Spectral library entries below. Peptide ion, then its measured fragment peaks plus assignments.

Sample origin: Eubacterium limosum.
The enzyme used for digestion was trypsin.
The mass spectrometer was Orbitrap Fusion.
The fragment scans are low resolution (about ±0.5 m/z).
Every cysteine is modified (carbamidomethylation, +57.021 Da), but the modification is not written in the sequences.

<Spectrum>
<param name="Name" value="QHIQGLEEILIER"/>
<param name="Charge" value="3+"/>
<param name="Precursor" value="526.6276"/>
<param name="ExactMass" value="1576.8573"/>
<mz>175.08 304.11 372.20 403.85 417.22 418.22 451.38 459.50 460.44 468.36 469.24 494.46 508.45 510.91 512.06 514.35 515.06 515.96 516.90 517.62 520.62 530.35 531.35 567.58 572.64 573.42 581.43 582.33 616.77 629.15 638.07 639.01 643.47 674.75 677.33 682.19 682.90 702.52 935.44 936.46</mz>
<ab>4 20 3 7 64 12 4 4 5 24 4 6 4 24 4 6 4 19 11 4 4 5 4 6 9 7 100 11 7 3 30 4 6 4 4 12 6 13 14 5</ab>
<ann>"y1" "y2" "" "b7^2" "y3" "y3 iso1" "y7^2" "" "" "b8^2" "" "" "" "" "" "" "" "b9-18^2" "" "" "" "y4" "" "" "b10-18^2 or b10-17^2" "" "b10^2" "" "" "" "b11^2" "" "y5" "" "b6" "" "" "b12^2" "b8" "b8 iso1"</ann>
</Spectrum>
Probability: 99%

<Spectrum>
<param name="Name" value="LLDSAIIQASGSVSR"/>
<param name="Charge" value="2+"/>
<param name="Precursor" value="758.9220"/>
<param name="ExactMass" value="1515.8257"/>
<mz>262.11 448.16 500.22 505.20 592.26 593.12 595.28 613.32 663.28 695.31 705.80 716.12 723.48 724.36 726.39 727.47 732.09 733.06 735.90 736.91 737.99 741.15 750.02 750.72 791.43 792.41 854.52 855.48 904.40 905.29 925.62 926.46 986.72 1012.51 1013.58 1017.56 1018.63 1051.52 1069.44 1255.62</mz>
<ab>13 25 39 100 79 28 13 60 71 17 24 25 81 16 65 24 45 51 13 23 32 36 68 18 83 32 33 20 91 41 58 18 16 62 15 48 16 14 16 21</ab>
<ann>"y2" "y4" "b5" "y5" "y6" "y6 iso1" "b6-18" "b6" "y7" "" "" "" "" "" "b7" "b7 iso1" "" "" "" "" "" "" "precursor-18^2" "" "y8" "y8 iso1" "b8" "b8 iso1" "y9" "y9 iso1" "b9" "b9 iso1" "" "b10" "b10 iso1" "y10" "y10 iso1" "b11-18" "b11" "b13"</ann>
</Spectrum>
Probability: 99%

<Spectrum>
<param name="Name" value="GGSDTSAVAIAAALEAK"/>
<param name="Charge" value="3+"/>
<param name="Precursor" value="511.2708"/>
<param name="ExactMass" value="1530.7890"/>
<mz>201.06 229.19 337.28 347.19 369.22 393.77 421.37 456.86 460.21 465.76 476.72 492.05 492.93 494.26 501.37 502.52 503.22 504.57 505.33 527.83 531.28 532.27 536.95 537.97 584.54 593.35 602.32 603.26 635.40 658.50 673.43 674.25 675.41 693.42 709.45 746.28 776.41 793.43 794.35 859.35</mz>
<ab>34 16 16 33 11 14 27 55 38 58 12 12 20 13 43 100 26 17 79 27 28 13 45 11 19 50 49 14 13 13 46 26 13 14 13 17 18 74 36 15</ab>
<ann>"" "" "y7^2" "y3" "" "y8^2" "b10-18^2" "b11-18^2" "y4" "b11^2" "" "" "" "" "b12^2" "" "" "" "" "b13-18^2" "y5" "y5 iso1" "b13^2" "" "" "b14^2" "y6" "y6 iso1" "" "" "y7" "y7 iso1" "" "b16^2" "y15^2" "b9" "" "" "" "b10"</ann>
</Spectrum>
Probability: 99%